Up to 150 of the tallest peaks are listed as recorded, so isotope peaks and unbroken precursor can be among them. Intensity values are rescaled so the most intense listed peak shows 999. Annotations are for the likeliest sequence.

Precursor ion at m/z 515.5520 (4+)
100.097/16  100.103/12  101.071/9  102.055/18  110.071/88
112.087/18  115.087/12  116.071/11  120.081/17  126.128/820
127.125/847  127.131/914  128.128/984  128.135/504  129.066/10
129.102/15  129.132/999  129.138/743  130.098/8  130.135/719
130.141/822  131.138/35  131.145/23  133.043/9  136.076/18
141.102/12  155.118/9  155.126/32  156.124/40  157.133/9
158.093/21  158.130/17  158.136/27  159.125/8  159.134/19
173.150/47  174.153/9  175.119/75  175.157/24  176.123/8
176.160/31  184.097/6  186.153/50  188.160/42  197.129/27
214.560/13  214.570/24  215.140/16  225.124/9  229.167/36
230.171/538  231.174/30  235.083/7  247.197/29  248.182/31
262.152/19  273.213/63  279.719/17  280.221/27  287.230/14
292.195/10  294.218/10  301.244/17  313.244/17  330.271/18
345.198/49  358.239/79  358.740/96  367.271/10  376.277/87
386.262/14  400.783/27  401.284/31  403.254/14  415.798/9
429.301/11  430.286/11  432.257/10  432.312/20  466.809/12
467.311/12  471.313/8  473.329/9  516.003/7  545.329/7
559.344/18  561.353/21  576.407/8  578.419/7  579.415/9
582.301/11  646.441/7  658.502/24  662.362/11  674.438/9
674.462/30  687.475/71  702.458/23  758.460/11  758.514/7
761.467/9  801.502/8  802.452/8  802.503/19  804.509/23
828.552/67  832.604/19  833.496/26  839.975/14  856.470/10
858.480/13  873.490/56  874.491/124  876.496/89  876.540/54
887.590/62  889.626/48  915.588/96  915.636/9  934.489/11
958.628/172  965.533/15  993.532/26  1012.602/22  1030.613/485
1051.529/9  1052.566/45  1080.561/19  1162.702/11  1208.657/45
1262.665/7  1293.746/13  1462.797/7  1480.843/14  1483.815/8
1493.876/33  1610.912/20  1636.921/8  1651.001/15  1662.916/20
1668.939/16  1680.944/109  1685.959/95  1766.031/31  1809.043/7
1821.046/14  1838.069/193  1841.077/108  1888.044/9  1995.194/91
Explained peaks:
126.13 → tag reporter
127.13 → tag reporter
127.13 → tag reporter
128.13 → tag reporter
128.14 → tag reporter
129.13 → tag reporter
129.14 → tag reporter
130.14 → tag reporter
130.14 → tag reporter
131.14 → tag reporter
131.15 → tag reporter
133.04 → immonium C(cam)
230.17 → whole tag
231.17 → whole tag 13C
345.20 → b1
367.27 → y2(2+)
376.28 → y1
674.46 → a2
702.46 → b2
832.60 → y3
833.50 → b3
915.64 → y4-64
965.53 → a4
993.53 → b4
1052.57 → a5
1080.56 → b5
1162.70 → y6-64
1262.67 → b7-64
1293.75 → y7-64
1651.00 → y8-64
Proposed peptide: [TMT6plex]-DK[TMT6plex]MC[Carbamidomethyl]SM[Oxidation]VK[TMT6plex]K[TMT6plex]
Probability correct: 90%
Modifications: a TMT 6/10/11-plex tag on the N-terminus, a TMT 6/10/11-plex tag on K2, carbamidomethylation on C4, oxidation on M6, a TMT 6/10/11-plex tag on K8 and a TMT 6/10/11-plex tag on K9; Theoretical neutral mass: 2058.1811 Da; Precursor error: -1.1 ppm; Explained intensity: 68%; Bonds covered: 8 of 8; Organism: Homo sapiens; Observed mass: 2058.179 Da; Order not fixed by the main ion series: none

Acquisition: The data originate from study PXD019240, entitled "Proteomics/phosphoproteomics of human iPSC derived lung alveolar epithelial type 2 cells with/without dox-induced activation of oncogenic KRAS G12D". Taxonomy: Homo sapiens. Conditions of this sample: strain: iPSC line with NKX2-1 GFP and SFTPC tdTomato reporters; material: iPSC-derived alveolar epithelial type 2 cells; genotype: doxycycline-inducible KRAS G12D in AAVS1; extract: whole proteome; tmt mix: doxycycline vs vehicle. enzyme=trypsin. Spectra from Q Exactive HF-X. Processing: isotope clusters collapsed and converted to charge 1; other peaks left as measured.